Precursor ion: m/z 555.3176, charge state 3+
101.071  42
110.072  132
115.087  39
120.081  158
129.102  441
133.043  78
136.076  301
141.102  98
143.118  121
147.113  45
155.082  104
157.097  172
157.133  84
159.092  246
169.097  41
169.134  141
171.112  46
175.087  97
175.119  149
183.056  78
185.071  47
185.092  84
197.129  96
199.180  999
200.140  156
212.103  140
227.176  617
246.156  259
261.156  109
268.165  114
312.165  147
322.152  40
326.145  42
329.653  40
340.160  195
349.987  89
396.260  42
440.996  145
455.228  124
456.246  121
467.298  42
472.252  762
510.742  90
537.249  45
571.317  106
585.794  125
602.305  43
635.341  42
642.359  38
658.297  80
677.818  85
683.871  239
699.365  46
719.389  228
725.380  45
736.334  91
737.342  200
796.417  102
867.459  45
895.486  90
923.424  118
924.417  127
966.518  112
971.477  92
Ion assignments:
| m/z | ion |
|---|---|
| 199.18 | a2 |
| 472.25 | y4 |
| 227.18 | b2 |
| 129.10 | y1-H2O |
| 683.87 | y13++ |
| 719.39 | y14++ |
| 455.23 | y4-NH3 |
| 456.25 | y13+++ |
| 268.17 | int. APV |
| 261.16 | y2 |
| 571.32 | y5 |
| 971.48 | y9 |
| 147.11 | y1 |
| 326.15 | int. PNN |
| 635.34 | y12++ |
| 396.26 | int. PVAK |
| 642.36 | y6 |
Call: LIAPVAKEEAAVPNNK
Probability: 99%
Formula: C74H126N20O23; Matched intensity: 45%; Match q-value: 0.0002; Organism: Felis catus; Precursor neutral mass: 1662.931 Da; Order not shown by the fragments: V5-K7, E8-A10, P13-N14

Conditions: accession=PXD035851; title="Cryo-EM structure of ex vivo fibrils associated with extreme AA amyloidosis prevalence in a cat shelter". Material from Felis catus was analysed. Recorded for this sample: strain: domestic short hair; material: kidney; health: AA amyloidosis with renal failure; setting: animal shelter. Digested with trypsin. Fragmentation was carried out by HCD, with Q Exactive as the instrument.